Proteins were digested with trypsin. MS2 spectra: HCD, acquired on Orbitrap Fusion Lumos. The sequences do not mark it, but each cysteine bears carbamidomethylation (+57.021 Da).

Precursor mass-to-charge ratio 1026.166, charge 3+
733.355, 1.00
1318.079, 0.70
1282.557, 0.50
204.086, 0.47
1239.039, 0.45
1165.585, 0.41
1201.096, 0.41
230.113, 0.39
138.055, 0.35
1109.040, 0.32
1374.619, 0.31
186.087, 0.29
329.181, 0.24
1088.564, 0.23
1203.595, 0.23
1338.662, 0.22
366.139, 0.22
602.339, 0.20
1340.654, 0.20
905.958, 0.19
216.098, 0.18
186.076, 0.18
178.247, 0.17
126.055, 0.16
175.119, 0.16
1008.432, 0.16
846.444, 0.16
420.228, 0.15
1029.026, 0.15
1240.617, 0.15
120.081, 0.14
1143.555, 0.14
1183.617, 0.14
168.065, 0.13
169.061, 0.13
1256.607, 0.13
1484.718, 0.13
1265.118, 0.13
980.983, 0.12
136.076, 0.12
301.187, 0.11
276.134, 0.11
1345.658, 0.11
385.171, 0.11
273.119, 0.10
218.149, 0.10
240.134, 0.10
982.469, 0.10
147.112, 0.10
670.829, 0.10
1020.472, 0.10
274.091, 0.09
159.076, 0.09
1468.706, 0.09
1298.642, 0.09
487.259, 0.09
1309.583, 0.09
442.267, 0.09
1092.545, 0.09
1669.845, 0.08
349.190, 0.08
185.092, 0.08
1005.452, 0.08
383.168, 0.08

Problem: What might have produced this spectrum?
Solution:
1) GQSQFQALCFVTQLQHN[Deamidated]EIIPSEAMAK [99%]

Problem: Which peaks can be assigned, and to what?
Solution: 147.112 (y(1)), 218.149 (y(2)), 349.190 (y(3)), 420.228 (y(4)), 733.355 (y(7)), 846.444 (y(8)), 1088.564 (y(10)), 1203.595 (y(11)), 1340.654 (y(12)), 670.829 (y(12)++), 1468.706 (y(13)), 905.958 (y(16)++), 1029.026 (y(18)++), 1109.040 (y(19)++), 1165.585 (y(20)++), 1201.096 (y(21)++), 1265.118 (y(22)++), 1338.662 (y(23)++), 186.087 (b(2)), 273.119 (b(3)), 1256.607 (y(22)-NH3++), 169.061 (b(2)-NH3), 383.168 (b(4)-H2O), 185.092 (internal-PS), 216.098 (internal-QS), 230.113 (internal-TQ), 276.134 (internal-QF), 329.181 (internal-VTQ), 385.171 (internal-PSEA), 442.267 (internal-VTQL), 120.081 (imm. F)

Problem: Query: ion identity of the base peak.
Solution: The ion y(7) accounts for m/z 733.355: the last 7 residues (PSEAMAK), charge 1+.

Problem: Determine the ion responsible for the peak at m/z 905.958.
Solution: m/z 905.958, ion y(16)++, the last 16 residues (TQLQHNEIIPSEAMAK), charge 2+.

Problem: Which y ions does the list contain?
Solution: y1, y2, y3, y4, y7, y8, y10, y11, y12, y13, y16, y18, y19, y20, y21, y22 and y23.

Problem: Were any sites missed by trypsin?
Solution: Missed cleavages: none.